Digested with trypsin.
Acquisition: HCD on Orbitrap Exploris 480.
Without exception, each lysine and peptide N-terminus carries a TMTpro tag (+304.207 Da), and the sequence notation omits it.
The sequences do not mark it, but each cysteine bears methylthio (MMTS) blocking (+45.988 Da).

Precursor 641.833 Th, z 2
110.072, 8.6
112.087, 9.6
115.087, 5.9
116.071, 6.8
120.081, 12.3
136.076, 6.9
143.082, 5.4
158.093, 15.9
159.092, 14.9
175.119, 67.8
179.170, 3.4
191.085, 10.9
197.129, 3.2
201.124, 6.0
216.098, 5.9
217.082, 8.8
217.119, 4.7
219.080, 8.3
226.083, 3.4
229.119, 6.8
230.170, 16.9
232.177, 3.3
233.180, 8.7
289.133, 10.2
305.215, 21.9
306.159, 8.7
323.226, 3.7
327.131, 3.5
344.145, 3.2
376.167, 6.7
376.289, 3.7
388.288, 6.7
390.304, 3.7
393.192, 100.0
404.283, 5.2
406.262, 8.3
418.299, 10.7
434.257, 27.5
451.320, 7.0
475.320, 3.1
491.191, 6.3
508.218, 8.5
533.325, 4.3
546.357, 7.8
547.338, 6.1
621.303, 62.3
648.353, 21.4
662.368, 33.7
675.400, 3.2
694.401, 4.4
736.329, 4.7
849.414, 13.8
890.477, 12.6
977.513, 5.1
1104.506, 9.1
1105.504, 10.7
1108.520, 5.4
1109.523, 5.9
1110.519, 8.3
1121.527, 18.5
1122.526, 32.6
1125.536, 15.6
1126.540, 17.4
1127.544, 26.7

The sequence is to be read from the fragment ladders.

A precursor at m/z 641.833 with charge 2+ means a neutral mass of 1281.651 Da.

y series, reading in from the C-terminus, initial value water plus a proton (19.018):
y1 175.119: +156.101 = R
y2 306.159: +131.040 = M
y3 393.192: +87.033 = S
y4 508.218: +115.026 = D
y5 621.303: +113.085 = L/I
y6 736.329: +115.026 = D
y7 849.414: +113.085 = L/I
How far from the last y ion to MH+? 433.24 = E with the terminal +304.21

b ladder from the N-terminus, baseline proton = 1.007:
b1 434.257: +433.250 = E with the terminal +304.21
b2 547.338: +113.081 = L/I
b3 662.368: +115.030 = D
b5 890.477: +228.109 = a gap that may be D + L/I, or E + V, or M + P (this step gives no order)
b6 977.513: +87.036 = S
Going from the last b ion to the whole peptide (MH+ minus water): 287.14 = a gap that may be M + R, or T + W (this step gives no order)

Result: EIDLDSMR, 1281.656 Da (calculated). These steps cannot tell L from I.

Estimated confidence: 99%
Labelled peaks: y1 +R at 175.119 | y2 +M at 306.159 | y3 +S at 393.192 | y4 +D at 508.218 | y5 +L at 621.303 | y6 +D at 736.329 | y7 +I at 849.414 | b1 +E at 434.257 | b2 +I at 547.338 | b3 +D at 662.368 | b5 +LD at 890.477 | b6 +S at 977.513 | y1-NH3 at 158.093 | y2-NH3 at 289.133 | y3-NH3 at 376.167 | y4-NH3 at 491.191 | a1 at 406.262 | int(SM-CO) at 191.085 | int(ID-CO) at 201.124 | int(SM) at 219.080 | int(ID) at 229.119 | int(DLD) at 344.145 | immonium R-NH3 at 112.087 | intact tag at 305.215